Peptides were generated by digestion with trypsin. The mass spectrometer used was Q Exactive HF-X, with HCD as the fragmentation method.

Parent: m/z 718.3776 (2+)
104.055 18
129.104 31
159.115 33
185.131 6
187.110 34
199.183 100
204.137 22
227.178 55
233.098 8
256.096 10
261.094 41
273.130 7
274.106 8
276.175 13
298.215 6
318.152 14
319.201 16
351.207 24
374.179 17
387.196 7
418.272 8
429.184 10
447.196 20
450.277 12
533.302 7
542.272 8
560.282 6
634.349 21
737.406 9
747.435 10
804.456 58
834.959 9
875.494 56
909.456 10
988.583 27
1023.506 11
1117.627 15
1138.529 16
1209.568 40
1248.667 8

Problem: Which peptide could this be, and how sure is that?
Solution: LLADNGDTWVFKG
Probability: 0.99

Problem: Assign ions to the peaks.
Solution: 185.131: LA internal, 187.110: y2-NH3, 199.183: a2, 204.137: y2, 227.178: b2, 256.096: GDT-H2O internal, 274.106: GDT internal, 276.175: FK internal, 298.215: b3, 351.207: y3, 450.277: y4, 737.406: y6, 909.456: y8, 1023.506: y9, 1138.529: y10, 1209.568: y11
Further peaks fit a co-eluting peptide: SVMELAGITDVTAK (2+, m/z 717.89): 318.152: b3, 319.201: y3, 418.272: y4, 447.196: b4, 533.302: y5, 560.282: b5, 634.349: y6, 747.435: y7, 804.456: y8, 875.494: y9, 988.583: y10, 1117.627: y11, 1248.667: y12